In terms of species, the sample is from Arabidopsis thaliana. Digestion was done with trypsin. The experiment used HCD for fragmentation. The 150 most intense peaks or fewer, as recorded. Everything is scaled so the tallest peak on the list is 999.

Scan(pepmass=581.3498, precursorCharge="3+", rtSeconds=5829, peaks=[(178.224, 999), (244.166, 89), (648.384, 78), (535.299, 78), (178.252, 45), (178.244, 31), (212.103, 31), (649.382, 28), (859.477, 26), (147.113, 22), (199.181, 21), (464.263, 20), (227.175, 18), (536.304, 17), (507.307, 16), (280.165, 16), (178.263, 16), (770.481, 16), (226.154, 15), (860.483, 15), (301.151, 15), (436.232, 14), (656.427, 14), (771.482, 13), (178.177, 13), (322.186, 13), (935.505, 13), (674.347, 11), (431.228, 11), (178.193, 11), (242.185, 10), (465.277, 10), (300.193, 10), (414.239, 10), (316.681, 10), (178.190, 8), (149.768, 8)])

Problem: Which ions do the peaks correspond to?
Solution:
mz,ion
147.11,y1
226.15,y2-18
244.17,y2
300.19,int SVL
301.15,int NSV
322.19,b3
436.23,b5
507.31,a6
535.30,b6
536.30,b6 13C
648.38,b7
649.38,b7 13C
656.43,y6
770.48,y7
771.48,y7 13C
859.48,b9
860.48,b9 13C

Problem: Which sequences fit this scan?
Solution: IAHGGVLPNINSVLLPK
ID confidence: firm, 99%

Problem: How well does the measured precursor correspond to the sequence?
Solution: Computed m/z 581.3490, giving +1.5 ppm error.

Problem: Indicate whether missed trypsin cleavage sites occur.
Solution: No missed cleavages.

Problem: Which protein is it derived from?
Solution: Probable histone H2A.7 (At5g59870, Q9FJE8), residues 112 to 128 (other genes whose proteins hold it: 1).

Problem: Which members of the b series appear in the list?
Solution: b3, b5, b6, b7 and b9.